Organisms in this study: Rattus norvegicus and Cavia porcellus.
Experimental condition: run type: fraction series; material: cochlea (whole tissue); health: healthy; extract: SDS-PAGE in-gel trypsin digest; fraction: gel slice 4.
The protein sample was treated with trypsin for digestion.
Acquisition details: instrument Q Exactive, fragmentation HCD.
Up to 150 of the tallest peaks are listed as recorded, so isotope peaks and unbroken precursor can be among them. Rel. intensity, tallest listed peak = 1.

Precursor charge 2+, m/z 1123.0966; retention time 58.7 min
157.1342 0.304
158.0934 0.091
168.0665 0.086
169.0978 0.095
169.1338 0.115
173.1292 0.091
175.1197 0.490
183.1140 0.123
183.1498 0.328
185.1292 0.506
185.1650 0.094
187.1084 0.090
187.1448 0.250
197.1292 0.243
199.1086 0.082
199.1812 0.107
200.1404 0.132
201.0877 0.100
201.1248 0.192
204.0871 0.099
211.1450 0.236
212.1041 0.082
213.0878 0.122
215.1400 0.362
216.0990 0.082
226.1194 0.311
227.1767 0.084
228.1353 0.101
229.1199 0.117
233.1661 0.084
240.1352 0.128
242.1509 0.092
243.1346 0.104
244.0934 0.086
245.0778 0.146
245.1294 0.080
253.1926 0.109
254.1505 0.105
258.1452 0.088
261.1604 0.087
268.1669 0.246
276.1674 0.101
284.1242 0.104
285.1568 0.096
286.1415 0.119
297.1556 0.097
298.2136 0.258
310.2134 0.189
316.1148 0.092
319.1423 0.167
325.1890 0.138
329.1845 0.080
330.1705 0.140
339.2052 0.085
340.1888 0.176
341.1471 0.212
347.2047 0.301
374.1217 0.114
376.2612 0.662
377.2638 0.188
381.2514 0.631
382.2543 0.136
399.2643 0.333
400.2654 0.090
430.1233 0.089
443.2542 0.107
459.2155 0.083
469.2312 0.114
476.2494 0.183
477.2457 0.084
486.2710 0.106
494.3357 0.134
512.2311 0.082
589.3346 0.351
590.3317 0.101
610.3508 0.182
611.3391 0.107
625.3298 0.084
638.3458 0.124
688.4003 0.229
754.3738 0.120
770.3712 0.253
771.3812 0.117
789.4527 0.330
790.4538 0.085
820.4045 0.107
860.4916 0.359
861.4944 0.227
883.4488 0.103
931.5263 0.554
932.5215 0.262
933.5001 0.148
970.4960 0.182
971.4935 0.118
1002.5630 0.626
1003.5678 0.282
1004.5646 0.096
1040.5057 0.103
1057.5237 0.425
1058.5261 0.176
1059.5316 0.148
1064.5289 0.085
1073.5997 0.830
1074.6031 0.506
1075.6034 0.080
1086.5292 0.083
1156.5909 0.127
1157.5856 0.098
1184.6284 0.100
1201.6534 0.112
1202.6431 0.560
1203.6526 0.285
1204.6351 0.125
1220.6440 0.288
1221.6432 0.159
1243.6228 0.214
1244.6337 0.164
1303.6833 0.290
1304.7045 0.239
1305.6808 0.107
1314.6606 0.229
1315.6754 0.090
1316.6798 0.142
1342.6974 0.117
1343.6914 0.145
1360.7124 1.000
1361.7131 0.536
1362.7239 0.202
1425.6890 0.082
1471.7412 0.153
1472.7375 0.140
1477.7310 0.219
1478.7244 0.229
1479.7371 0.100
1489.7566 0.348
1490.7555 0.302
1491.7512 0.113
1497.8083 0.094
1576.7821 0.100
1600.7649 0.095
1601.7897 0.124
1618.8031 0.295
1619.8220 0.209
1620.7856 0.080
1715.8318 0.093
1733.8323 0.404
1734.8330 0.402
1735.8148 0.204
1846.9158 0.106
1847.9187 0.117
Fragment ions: 175.1197 -> y(1)+ +R | 276.1674 -> y(2)+ +T | 347.2047 -> y(3)+ +A | 476.2494 -> y(4)+ +E | 589.3346 -> y(5)+ +L | 688.4003 -> y(6)+ +V | 789.4527 -> y(7)+ +T | 860.4916 -> y(8)+ +A | 931.5263 -> y(9)+ +A | 1002.5630 -> y(10)+ +A | 1073.5997 -> y(11)+ +A | 1202.6431 -> y(12)+ +E | 1303.6833 -> y(13)+ +T | 1360.7124 -> y(14)+ +G | 1489.7566 -> y(15)+ +E | 1618.8031 -> y(16)+ +E | 1733.8323 -> y(17)+ +D | 1846.9158 -> y(18)+ +I | 185.1292 -> b(2)+ +AL | 298.2136 -> b(3)+ +L | 399.2643 -> b(4)+ +T | 1243.6228 -> b(12)+ | 1314.6606 -> b(13)+ +A | 158.0934 -> y(1)-NH3+ | 1184.6284 -> y(12)-H2O+ | 1342.6974 -> y(14)-H2O+ | 1343.6914 -> y(14)-NH3+ | 1471.7412 -> y(15)-H2O+ | 1601.7897 -> y(16)-NH3+ | 1715.8318 -> y(17)-H2O+ | 381.2514 -> b(4)-H2O+ | 494.3357 -> b(5)-H2O+ | 157.1342 -> a(2)+ | 173.1292 -> int. TV-CO | 183.1140 -> int. TV-H2O | 187.1448 -> int. LT-CO | 197.1292 -> int. LT-H2O | 199.1812 -> int. LL-CO | 201.0877 -> int. EA | 201.1248 -> int. TV | 215.1400 -> int. LT | 227.1767 -> int. LL | 229.1199 -> int. ID | 243.1346 -> int. LE | 245.0778 -> int. DE | 285.1568 -> int. AAAA | 316.1148 -> int. EEG | 330.1705 -> int. TID | 374.1217 -> int. DEE | 443.2542 -> int. LTID | 382.2543 -> b(4)-H2O+ isotope | 400.2654 -> b(4)+ isotope | 790.4538 -> y(7)+ isotope | 861.4944 -> y(8)+ isotope | 932.5215 -> y(9)+ isotope | 1003.5678 -> y(10)+ isotope | 1004.5646 -> y(10)+ 2nd isotope | 1074.6031 -> y(11)+ isotope | 1075.6034 -> y(11)+ 2nd isotope | 1203.6526 -> y(12)+ isotope | 1244.6337 -> b(12)+ isotope | 1315.6754 -> b(13)+ isotope | 1316.6798 -> b(13)+ 2nd isotope | 1361.7131 -> y(14)+ isotope | 1362.7239 -> y(14)+ 2nd isotope | 1472.7375 -> y(15)-H2O+ isotope | 1490.7555 -> y(15)+ isotope | 1491.7512 -> y(15)+ 2nd isotope | 1734.8330 -> y(17)+ isotope | 1847.9187 -> y(18)+ isotope
Top hit: ALLTIDEEGTEAAAATVLEATR
Assignment confidence: confident, 99%
PTMs: none
Chemical formula: C95H161N25O37
Mass error: +13.4 ppm
Intensity explained: 61%
Bonds covered: 20 of 21
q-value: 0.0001
From protein: Serine proteinase inhibitor A3K (SERPINA3K, P22323)
Observed mass: 2244.179 Da